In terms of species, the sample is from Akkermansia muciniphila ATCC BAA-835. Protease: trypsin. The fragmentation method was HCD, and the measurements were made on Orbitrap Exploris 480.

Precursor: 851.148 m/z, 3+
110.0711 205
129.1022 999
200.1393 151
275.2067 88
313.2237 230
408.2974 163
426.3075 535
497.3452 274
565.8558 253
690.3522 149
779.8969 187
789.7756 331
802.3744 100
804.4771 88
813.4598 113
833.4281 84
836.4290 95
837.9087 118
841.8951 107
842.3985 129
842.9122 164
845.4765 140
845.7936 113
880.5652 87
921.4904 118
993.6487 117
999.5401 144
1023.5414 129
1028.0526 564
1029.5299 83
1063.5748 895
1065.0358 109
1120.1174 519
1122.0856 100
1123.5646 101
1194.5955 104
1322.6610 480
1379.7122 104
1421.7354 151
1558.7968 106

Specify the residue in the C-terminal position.
Lysine, i.e. K.

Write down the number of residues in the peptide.
Number of residues: 25.

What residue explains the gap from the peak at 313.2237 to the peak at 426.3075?
A gap of 113.0838 fits leucine or isoleucine (L/I), residue mass 113.0841.

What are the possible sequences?
* LAKLAGGVAVIHVGAATETEMKEKK, probability 0.99

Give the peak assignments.
imm(H)	110.0711
y1-H2O	129.1022
int. AK	200.1393
y2	275.2067
b3	313.2237
b4-H2O	408.2974
b4	426.3075
b5	497.3452
b12^2	565.8558
y14^2	779.8969
y23^3	789.7756
y15^2	836.4290
parent-NH3^3	845.4765
b10	880.5652
y17^2	921.4904
b11	993.6487
y19^2	999.5401
y20^2	1028.0526
y21^2	1063.5748
y22^2	1120.1174
y9	1123.5646
y10	1194.5955
y12	1322.6610
y13	1421.7354
y14	1558.7968